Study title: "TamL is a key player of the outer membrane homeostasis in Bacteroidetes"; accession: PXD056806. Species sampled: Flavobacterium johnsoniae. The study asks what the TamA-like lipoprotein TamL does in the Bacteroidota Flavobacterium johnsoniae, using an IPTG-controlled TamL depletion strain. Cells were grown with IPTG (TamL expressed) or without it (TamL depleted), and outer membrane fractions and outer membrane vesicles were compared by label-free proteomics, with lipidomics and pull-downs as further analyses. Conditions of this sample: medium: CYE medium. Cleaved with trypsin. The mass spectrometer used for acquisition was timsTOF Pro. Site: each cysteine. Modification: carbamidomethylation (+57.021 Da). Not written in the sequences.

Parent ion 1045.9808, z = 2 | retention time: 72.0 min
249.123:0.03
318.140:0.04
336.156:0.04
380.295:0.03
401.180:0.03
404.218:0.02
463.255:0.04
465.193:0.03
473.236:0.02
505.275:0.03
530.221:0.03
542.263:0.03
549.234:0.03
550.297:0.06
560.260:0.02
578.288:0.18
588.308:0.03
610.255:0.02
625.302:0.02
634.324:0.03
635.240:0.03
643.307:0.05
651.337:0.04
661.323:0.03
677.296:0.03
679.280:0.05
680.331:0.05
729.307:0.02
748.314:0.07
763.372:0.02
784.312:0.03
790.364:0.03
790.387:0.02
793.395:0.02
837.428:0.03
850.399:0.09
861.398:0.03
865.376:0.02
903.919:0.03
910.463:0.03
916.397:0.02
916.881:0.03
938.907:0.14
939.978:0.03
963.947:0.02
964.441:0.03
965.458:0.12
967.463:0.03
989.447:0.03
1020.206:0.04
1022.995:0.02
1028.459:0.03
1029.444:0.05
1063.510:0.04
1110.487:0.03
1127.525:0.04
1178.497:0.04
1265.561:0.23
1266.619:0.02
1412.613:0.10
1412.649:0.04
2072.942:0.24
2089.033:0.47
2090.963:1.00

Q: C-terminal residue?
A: Lysine (K)

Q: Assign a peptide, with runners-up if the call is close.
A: ITFSETFSDVNSEENMIK
Confidence in the match: 99%

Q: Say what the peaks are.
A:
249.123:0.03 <unknown>
318.140:0.04 <unknown>
336.156:0.04 <internal TFS>
380.295:0.03 <unknown>
401.180:0.03 <unknown>
404.218:0.02 <unknown>
463.255:0.04 <unknown>
465.193:0.03 <unknown>
473.236:0.02 <unknown>
505.275:0.03 <y4>
530.221:0.03 <unknown>
542.263:0.03 <unknown>
549.234:0.03 <unknown>
550.297:0.06 <unknown>
560.260:0.02 <unknown>
578.288:0.18 <b5>
588.308:0.03 <unknown>
610.255:0.02 <unknown>
625.302:0.02 <unknown>
634.324:0.03 <y5>
635.240:0.03 <unknown>
643.307:0.05 <unknown>
651.337:0.04 <unknown>
661.323:0.03 <b6-H2O>
677.296:0.03 <unknown>
679.280:0.05 <unknown>
680.331:0.05 <unknown>
729.307:0.02 <unknown>
748.314:0.07 <unknown>
763.372:0.02 <y6>
784.312:0.03 <unknown>
790.364:0.03 <unknown>
790.387:0.02 <unknown>
793.395:0.02 <unknown>
837.428:0.03 <unknown>
850.399:0.09 <y7>
861.398:0.03 <unknown>
865.376:0.02 <y15++>
903.919:0.03 <unknown>
910.463:0.03 <unknown>
916.397:0.02 <unknown>
916.881:0.03 <unknown>
938.907:0.14 <y16++>
939.978:0.03 <unknown>
963.947:0.02 <unknown>
964.441:0.03 <y8>
965.458:0.12 <unknown>
967.463:0.03 <unknown>
989.447:0.03 <y17++>
1020.206:0.04 <unknown>
1022.995:0.02 <unknown>
1028.459:0.03 <b9>
1029.444:0.05 <unknown>
1063.510:0.04 <y9>
1110.487:0.03 <unknown>
1127.525:0.04 <b10>
1178.497:0.04 <unknown>
1265.561:0.23 <y11>
1266.619:0.02 <unknown>
1412.613:0.10 <unknown>
1412.649:0.04 <y12>
2072.942:0.24 <unknown>
2089.033:0.47 <unknown>
2090.963:1.00 <precursor>

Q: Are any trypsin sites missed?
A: No, none.